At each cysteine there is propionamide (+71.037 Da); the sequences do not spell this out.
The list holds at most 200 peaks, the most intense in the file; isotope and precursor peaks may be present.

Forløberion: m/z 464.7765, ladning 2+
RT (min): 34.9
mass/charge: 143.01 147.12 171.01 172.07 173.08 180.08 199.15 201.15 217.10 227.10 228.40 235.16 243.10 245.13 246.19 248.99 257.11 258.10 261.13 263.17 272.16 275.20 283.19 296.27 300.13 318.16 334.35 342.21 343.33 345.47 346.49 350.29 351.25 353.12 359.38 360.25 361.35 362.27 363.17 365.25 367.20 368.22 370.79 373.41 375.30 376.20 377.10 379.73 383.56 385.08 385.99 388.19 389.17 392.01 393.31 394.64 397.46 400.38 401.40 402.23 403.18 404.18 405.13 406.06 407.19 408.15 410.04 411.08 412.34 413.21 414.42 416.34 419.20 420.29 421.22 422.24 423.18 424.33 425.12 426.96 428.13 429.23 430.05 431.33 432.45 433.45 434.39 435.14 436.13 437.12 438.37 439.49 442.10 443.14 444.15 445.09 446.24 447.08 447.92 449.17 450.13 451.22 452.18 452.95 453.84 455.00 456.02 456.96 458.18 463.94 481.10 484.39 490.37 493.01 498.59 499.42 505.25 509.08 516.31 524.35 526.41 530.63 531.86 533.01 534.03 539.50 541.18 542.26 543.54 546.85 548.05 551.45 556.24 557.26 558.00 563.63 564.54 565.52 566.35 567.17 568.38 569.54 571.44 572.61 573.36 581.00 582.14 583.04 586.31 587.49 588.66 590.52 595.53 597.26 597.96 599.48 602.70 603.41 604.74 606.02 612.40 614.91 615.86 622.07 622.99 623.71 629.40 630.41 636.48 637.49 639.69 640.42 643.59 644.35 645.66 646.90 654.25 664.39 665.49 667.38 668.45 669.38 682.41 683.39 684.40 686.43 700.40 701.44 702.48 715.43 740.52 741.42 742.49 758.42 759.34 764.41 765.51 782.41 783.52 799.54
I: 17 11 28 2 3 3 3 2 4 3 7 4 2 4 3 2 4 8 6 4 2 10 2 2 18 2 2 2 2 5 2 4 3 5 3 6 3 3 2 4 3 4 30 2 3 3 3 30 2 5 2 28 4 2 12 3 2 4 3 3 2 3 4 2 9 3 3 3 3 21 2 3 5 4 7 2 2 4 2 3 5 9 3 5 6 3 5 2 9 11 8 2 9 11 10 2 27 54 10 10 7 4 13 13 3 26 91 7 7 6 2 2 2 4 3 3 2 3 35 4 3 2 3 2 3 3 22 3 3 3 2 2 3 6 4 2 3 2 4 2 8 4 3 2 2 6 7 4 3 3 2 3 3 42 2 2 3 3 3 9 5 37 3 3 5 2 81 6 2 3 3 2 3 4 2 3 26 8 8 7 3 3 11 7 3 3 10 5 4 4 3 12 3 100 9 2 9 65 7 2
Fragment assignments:
147.12 y1
275.20 y2
388.19 y3
516.31 y4
629.40 y5
758.42 y6
379.73 y6^2+
171.01 b2
300.13 b3
413.21 b4
541.18 b5
654.25 b6
782.41 b7
741.42 y6-NH3
143.01 a2
272.16 a3
456.02 prec-H2O^2+
389.17 y3 13C
542.26 b5 13C
630.41 y5 13C
742.49 y6-NH3 13C
759.34 y6 13C
783.52 b7 13C
Proposed peptide: GLELQIQK, 99%
Mods: none
Calculated monoisotopic mass: 927.5389 Da
Error: -0.5 ppm
Share of listed intensity explained: 41%
Precursor neutral mass: 927.538 Da
Order not fixed by the main ion series: G1-L2

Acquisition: Conditions of this sample: run type: fraction series; organism: Methanosaeta and Candidatus Velamenicoccus archaeovorus (enrichment culture); material: cells; medium: methanogenic medium with limonene as carbon source; fraction: gel slice 02. The sample was digested using trypsin. The mass spectrometer used was LTQ Orbitrap Velos, with CID as the fragmentation method. Fragment tolerance: 0.5 m/z.